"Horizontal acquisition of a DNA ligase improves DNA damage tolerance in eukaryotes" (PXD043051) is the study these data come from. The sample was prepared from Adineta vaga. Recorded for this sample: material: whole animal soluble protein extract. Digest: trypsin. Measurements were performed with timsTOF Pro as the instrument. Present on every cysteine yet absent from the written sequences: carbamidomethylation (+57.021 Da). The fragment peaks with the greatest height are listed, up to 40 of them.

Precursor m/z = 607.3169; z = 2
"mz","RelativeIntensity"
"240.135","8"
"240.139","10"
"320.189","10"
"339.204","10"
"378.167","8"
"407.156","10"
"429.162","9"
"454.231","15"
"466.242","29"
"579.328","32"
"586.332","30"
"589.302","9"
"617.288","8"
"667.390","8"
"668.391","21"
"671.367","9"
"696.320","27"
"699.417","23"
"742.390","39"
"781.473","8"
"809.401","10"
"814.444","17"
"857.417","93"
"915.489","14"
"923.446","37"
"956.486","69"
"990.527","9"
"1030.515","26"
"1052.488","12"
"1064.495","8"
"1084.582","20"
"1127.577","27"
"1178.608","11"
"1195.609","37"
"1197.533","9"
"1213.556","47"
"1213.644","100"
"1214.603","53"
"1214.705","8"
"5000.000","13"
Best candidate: EKVDYIYQR
Est. probability: 0.99
Chemical formula: C55H84N14O17
Explained intensity: 35%
Bond coverage: 6 of 8
Precursor neutral mass: 1212.619 Da
Stretches of unproven order: Y7-R9
Peak identities: 240.135 (b2-H2O) | 339.204 (b3-H2O) | 378.167 (internal VDY) | 454.231 (b4-H2O) | 466.242 (y3) | 579.328 (y4) | 617.288 (b5-H2O) | 742.390 (y5) | 857.417 (y6) | 956.486 (y7) | 1084.582 (y8)